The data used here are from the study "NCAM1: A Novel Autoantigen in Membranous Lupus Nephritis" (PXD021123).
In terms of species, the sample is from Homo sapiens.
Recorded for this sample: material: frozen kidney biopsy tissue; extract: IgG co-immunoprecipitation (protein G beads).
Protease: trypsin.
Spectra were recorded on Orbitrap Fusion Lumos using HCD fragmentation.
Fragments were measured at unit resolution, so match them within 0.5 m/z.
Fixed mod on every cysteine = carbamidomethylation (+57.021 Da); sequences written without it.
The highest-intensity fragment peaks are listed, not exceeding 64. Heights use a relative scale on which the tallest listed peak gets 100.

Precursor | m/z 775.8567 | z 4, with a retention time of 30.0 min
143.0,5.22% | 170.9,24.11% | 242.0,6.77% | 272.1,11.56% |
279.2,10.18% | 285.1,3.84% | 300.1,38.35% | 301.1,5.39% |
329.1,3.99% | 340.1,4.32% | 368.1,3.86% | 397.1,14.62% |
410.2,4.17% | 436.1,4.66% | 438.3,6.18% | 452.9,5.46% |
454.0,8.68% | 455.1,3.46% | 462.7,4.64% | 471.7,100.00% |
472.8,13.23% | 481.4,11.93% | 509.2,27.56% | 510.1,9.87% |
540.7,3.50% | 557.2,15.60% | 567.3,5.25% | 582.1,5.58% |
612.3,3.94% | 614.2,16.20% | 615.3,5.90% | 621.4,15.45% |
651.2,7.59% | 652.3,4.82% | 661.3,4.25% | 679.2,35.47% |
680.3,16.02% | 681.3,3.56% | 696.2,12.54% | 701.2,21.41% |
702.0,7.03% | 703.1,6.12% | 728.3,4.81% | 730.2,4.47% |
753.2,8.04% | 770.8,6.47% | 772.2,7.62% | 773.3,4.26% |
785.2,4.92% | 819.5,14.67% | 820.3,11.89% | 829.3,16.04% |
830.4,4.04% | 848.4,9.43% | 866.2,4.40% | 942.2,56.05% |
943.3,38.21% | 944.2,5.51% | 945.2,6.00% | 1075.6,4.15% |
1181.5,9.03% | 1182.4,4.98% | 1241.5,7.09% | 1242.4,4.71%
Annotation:
b2 170.9
y2 272.1
y5^2 279.2
y3 329.1
a5 410.2
y10^2 471.7
y5 557.2
y6 614.2
y6+i 615.3
y13^2 621.4
b8-18 661.3
b8 679.2
b8+i 680.3
y7 701.2
y16^2 770.8
y8 772.2
y8+i 773.3
y17^2 819.5
y9 829.3
y9+i 830.4
y10 942.2
y10+i 943.3
y13 1241.5
y13+i 1242.4
Plausible peptides: {"GLP[+15.9949]GPP[+15.9949]GAP[+15.9949]GPQGFQGPP[+15.9949]GEP[+15.9949]GEP[+15.9949]GASGPMGPR": "speculative, 30%"}